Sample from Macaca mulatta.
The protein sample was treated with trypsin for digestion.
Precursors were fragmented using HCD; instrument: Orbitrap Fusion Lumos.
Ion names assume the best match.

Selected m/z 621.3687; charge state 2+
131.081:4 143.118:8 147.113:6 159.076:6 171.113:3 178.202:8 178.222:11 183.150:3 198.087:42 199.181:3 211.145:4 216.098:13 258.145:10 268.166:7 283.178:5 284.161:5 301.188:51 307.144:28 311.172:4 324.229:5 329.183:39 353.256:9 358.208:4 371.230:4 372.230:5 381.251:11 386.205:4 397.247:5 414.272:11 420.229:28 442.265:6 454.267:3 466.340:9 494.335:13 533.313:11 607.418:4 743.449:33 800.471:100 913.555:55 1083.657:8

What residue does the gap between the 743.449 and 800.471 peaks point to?
For a gap of 57.022, the match is glycine (G), with residue mass 57.021.

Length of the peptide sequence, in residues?
It has 12 residues.

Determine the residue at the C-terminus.
That is lysine (K).

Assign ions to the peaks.
- a2, 131.081
- internal-GL-CO, 143.118
- y1, 147.113
- b2, 159.076
- internal-GL, 171.113
- internal-PL-CO, 183.150
- b3-H2O, 198.087
- internal-PL, 211.145
- b3, 216.098
- internal-SGL, 258.145
- internal-IGP, 268.166
- a4, 301.188
- y2, 307.144
- b4-H2O, 311.172
- internal-PLI, 324.229
- b4, 329.183
- internal-SGLI, 371.230
- y6^2, 372.230
- internal-LIGP, 381.251
- a5, 414.272
- y3, 420.229
- b5, 442.265
- y4, 533.313
- y6, 743.449
- y7, 800.471
- y8, 913.555
- y10, 1083.657

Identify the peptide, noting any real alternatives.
{"ASGLIGPLIIC(+57.02)K": "99%"}

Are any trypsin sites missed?
None were missed.

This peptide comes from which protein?
Ceruloplasmin (CP, F7GFB4), residues 190 to 201; it is shared, with other genes numbering 1.

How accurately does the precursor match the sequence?
The calculated m/z comes out at 621.3679, for an error of +1.2 ppm.

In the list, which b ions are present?
b2, b3, b4 and b5.